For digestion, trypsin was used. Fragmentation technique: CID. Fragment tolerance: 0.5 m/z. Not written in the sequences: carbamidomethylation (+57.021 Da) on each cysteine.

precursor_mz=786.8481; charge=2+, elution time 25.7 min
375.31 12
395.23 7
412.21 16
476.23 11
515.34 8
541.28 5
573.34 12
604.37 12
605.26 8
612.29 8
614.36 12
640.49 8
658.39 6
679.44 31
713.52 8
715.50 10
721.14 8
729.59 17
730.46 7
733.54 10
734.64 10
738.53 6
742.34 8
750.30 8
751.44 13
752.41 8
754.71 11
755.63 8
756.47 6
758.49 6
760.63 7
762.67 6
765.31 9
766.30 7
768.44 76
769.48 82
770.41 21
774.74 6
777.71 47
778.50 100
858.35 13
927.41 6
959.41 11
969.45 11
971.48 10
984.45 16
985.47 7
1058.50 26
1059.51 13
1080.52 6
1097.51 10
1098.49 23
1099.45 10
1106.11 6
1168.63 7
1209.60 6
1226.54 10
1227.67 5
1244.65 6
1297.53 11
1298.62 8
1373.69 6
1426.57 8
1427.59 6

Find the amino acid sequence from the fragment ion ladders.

Precursor neutral mass is 1571.682 Da (m/z 786.8481, charge state 2+).

From the C-terminus, the y series, with water plus one proton (19.018) as its origin:
y 476.23: +457.21 = a stretch of undetermined residues
y 604.37: +128.14 = K/Q
y 927.41: +323.04 = a gap (could be C(+57.02) + Y, or H + W, in either order)
y 984.45: +57.04 = G
y 1098.49: +114.04 = N
y 1226.54: +128.05 = K/Q
The whole peptide (MH+) lies 346.15 above the last y ion, matching a gap (could be C(+57.02) + W, in either order)

From the N-terminus, the b series, with one proton (1.007) as its origin:
b 969.45: +968.44 = a stretch of undetermined residues
b 1097.51: +128.06 = K/Q
b 1168.63: +71.12 = A
b 1297.53: +128.90 = E
b 1426.57: +129.04 = E
From the last b ion to the whole peptide (MH+ - H2O): 128.11 = K/Q

What the steps support is [gap 346.15](K/Q)NG[gap 323.04](K/Q)AEE(K/Q); they leave the rest open.

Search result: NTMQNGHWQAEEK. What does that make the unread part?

- NTM: calculated 346.131, observed 346.15
- HW: calculated 323.138, observed 323.04
Peptide mass: 1571.679 Da (calculated).

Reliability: secure, 99%
Fragment matches: 777.71: prec-H2O++ | 679.44: y11++ | 1098.49: y9 | 984.45: y8 | 604.37: y5 | 1297.53: b11 | 476.23: y4 | 969.45: b8 | 1099.45: y9 M+1 | 1097.51: b9 | 1226.54: y10 | 765.31: b7-H2O | 1298.62: b11 M+1 | 1426.57: b12 | 1168.63: b10 | 985.47: y8 M+1 | 927.41: y7 | 1427.59: b12 M+1 | 1209.60: y10-NH3 | 1227.67: y10 M+1